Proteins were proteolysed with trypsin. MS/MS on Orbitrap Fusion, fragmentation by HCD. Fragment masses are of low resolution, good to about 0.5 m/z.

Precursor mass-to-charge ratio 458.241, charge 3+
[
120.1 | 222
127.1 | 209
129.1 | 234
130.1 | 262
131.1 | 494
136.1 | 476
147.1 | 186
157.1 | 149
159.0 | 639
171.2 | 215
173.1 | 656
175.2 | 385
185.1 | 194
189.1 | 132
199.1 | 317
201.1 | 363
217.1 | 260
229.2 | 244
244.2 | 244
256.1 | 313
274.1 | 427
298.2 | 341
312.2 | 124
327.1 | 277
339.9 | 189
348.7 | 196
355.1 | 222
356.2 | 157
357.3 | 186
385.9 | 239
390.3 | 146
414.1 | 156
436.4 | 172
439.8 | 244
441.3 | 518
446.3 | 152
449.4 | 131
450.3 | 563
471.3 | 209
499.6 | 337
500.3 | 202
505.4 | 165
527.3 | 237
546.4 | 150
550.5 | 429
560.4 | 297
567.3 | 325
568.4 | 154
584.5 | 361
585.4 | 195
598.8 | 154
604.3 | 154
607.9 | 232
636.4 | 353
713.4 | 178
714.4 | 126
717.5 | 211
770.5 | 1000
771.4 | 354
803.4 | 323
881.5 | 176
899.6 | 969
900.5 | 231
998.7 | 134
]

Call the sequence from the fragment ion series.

Converting the precursor at m/z 458.241 (3+) to neutral mass gives 1371.701 Da.

Series: y; read from: C-terminus; start: water plus a proton (19.018):
y1 147.1: +128.1 = K/Q
y2 244.2: +97.1 = P
y4 471.3: +227.1 = a gap that fits A + R, or K/Q + V, or L/I + N (order open)
y5 584.5: +113.2 = L/I
y6 713.4: +128.9 = E
y7 770.5: +57.1 = G
y8 899.6: +129.1 = E
y9 998.7: +99.1 = V
How far from the last y ion to MH+? 374.0 = an unread stretch

With a proton (1.007) as the starting point, the b ladder from the N-terminus reads:
b2 159.0: +158.0 = a gap that fits A + S, or G + T (order open)
b3 274.1: +115.1 = D

From b 274.1, y 998.7 and the neutral mass: 100.9 = T

Reading, N- to C-terminus: [158.0 Da]DTVEGEL[227.1 Da]P(K/Q) (unresolved stretches are given as masses). L stands for leucine or isoleucine, which have the same mass.

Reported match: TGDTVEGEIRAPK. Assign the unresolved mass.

The gap of 158.0 is TG, calculated 158.069.
The gap of 227.1 is RA, calculated 227.138.
Total: 1371.699 Da calculated, 1371.701 Da from the precursor.

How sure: 99%
Annotated peaks: 770.5 is y7 | 899.6 is y8 | 159.0 is b2 | 450.3 is y8 2+ | 131.1 is a2 | 550.5 is y10 2+ | 274.1 is b3 | 584.5 is y5 | 771.4 is y7 isotope | 636.4 is y12 2+ | 499.6 is y9 2+ | 256.1 is b3-H2O | 130.1 is y1-NH3 | 244.2 is y2 | 385.9 is y7 2+ | 129.1 is y1-H2O | 607.9 is y11 2+ | 900.5 is y8 isotope | 471.3 is y4 | 147.1 is y1 | 357.3 is y6 2+ | 713.4 is y6 | 881.5 is y8-H2O | 998.7 is y9